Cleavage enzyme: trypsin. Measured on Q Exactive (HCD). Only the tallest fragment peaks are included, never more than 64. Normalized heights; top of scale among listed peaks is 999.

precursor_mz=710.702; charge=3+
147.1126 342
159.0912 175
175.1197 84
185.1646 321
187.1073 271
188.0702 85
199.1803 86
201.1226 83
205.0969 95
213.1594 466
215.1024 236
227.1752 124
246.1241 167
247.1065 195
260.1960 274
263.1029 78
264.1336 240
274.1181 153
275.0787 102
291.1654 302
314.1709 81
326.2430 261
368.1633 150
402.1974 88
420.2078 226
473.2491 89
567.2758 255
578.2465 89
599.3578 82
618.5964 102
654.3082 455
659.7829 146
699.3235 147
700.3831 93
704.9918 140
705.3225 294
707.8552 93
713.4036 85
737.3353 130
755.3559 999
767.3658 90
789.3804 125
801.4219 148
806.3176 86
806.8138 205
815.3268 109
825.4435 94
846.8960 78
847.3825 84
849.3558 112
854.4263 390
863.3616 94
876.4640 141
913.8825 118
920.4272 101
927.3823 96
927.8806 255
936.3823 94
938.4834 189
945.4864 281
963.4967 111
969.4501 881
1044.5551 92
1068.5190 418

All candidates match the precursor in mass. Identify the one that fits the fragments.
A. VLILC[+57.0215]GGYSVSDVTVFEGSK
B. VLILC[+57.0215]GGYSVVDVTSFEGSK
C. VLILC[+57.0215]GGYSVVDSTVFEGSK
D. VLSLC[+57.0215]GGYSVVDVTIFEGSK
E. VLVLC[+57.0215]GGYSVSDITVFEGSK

B. The counts of b and y ions that match are 11 for A, 15 for B, 13 for C, 5 for D and 5 for E.

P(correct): 99%
Marked peaks: {"147.1126": "y1", "185.1646": "a2", "187.1073": "internal SV", "199.1803": "internal LI-CO", "201.1226": "internal VT", "213.1594": "b2", "215.1024": "internal VD", "227.1752": "internal LI", "275.0787": "internal C[+57.0215]GG", "291.1654": "y3", "314.1709": "internal VVD", "326.2430": "b3", "402.1974": "y4-H2O", "420.2078": "y4", "567.2758": "y5", "599.3578": "b5", "654.3082": "y6", "713.4036": "b7", "755.3559": "y7", "854.4263": "y8", "876.4640": "b8", "945.4864": "b9-H2O", "963.4967": "b9", "969.4501": "y9", "1044.5551": "b10-H2O", "1068.5190": "y10"}